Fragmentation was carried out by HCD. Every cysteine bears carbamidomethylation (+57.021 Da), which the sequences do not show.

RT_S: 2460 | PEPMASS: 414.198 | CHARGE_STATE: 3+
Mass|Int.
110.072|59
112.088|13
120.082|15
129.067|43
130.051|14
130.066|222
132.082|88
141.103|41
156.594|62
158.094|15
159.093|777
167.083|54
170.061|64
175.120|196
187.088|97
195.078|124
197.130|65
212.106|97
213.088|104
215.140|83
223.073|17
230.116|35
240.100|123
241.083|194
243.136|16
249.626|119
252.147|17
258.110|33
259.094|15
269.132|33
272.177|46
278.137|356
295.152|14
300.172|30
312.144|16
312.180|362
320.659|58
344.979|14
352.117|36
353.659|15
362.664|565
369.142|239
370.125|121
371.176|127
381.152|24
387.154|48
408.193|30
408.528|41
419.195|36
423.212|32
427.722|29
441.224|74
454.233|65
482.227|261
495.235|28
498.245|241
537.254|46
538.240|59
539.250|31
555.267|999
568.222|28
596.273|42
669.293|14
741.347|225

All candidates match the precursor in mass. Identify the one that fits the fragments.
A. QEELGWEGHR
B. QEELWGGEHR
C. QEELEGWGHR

B: QEELWGGEHR. The b and y ion matches total 10 for A, 13 for B and 8 for C.

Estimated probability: 99%
Peaks accounted for:
110.072  immonium H
112.088  immonium R-NH3
156.594  y2++
158.094  y1-NH3+
159.093  immonium W
175.120  y1+
215.140  EL-CO internal
230.116  a2+
240.100  b2-H2O+
241.083  b2-NH3+
243.136  EL internal
249.626  y4++
258.110  b2+
259.094  EE internal
269.132  y5-H2O++
272.177  LW-CO internal
278.137  y5++
295.152  y2-NH3+
300.172  LW internal
312.180  y2+
362.664  y6-NH3++
369.142  b3-H2O+
370.125  b3-NH3+
371.176  y6++
381.152  GGEH internal
387.154  b3+
408.193  precursor-H2O+++
408.528  precursor-H2O+++ isotope
423.212  y3-H2O+
427.722  y7++
441.224  y3+
482.227  b4-H2O+
498.245  y4+
537.254  y5-H2O+
538.240  y5-NH3+
555.267  y5+
669.293  b5-NH3+
741.347  y6+